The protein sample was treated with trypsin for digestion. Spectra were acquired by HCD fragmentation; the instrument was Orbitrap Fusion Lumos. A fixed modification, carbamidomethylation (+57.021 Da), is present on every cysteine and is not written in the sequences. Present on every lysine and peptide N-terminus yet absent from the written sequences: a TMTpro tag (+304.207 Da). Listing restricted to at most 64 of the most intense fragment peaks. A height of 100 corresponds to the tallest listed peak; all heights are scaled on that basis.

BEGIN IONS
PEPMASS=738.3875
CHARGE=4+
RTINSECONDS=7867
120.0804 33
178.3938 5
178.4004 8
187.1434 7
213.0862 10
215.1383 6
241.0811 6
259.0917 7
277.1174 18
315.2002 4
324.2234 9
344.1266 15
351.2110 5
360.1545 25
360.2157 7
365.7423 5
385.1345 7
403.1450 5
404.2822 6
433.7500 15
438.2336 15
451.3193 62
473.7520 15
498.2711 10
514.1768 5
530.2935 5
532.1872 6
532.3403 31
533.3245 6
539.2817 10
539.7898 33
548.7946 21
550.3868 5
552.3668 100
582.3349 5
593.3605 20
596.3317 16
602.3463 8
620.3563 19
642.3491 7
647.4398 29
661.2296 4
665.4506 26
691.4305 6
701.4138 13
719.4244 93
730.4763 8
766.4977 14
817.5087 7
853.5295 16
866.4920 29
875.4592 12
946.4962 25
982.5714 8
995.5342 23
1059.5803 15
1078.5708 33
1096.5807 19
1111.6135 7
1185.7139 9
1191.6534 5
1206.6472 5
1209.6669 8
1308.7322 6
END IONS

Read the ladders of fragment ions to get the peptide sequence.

Taking the precursor at m/z 738.3875 with its charge of 4+, we get a neutral mass of 2949.521 Da.

For the y series, read from the C-terminus and start from water plus a proton (19.018):
y1 451.3193: +432.3015 = K(+304.21)
y2 552.3668: +101.0475 = T
y3 665.4506: +113.0838 = L/I
y4 766.4977: +101.0471 = T
y5 853.5295: +87.0318 = S
y6 982.5714: +129.0419 = E
y7 1111.6135: +129.0421 = E
Going from the last y ion to the whole peptide (MH+): 1838.91 = an unread stretch

b ions in order from the N-terminus, measured from a proton (1.007):
b1 404.2822: +403.2749 = V with the terminal +304.21
b2 533.3245: +129.0423 = E
b3 620.3563: +87.0318 = S
b4 719.4244: +99.0681 = V
b5 866.4920: +147.0676 = F
b6 995.5342: +129.0422 = E
b7 1096.5807: +101.0465 = T
b8 1209.6669: +113.0862 = L/I
b9 1308.7322: +99.0653 = V

Joining the ladders at b 1308.7322 and y 1111.6135: 531.19 = an unread stretch

From these steps alone: VESVFETLV[gap 531.19]EESTLTK. I and L are not distinguished.

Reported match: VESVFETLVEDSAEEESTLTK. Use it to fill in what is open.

- EDSAE: calculated 531.181, observed 531.19
The peptide's calculated mass is 2949.520 Da.

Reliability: 99%
Marked peaks: y1+ (451.3193) | y2+ (552.3668) | y3+ (665.4506) | y4+ (766.4977) | y5+ (853.5295) | y6+ (982.5714) | y7+ (1111.6135) | b1+ (404.2822) | b2+ (533.3245) | b3+ (620.3563) | b4+ (719.4244) | b5+ (866.4920) | b6+ (995.5342) | b7+ (1096.5807) | b8+ (1209.6669) | b9+ (1308.7322) | y3-H2O+ (647.4398) | y3-H2O++ (324.2234) | b3-H2O+ (602.3463) | b4-H2O+ (701.4138) | b7-H2O+ (1078.5708) | b8-H2O+ (1191.6534) | a4+ (691.4305) | int(TL-CO) (187.1434) | int(TL) (215.1383) | int(EE-H2O) (241.0811) | int(EE) (259.0917) | int(FE) (277.1174) | int(EDSA) (403.1450) | Imm-F (120.0804)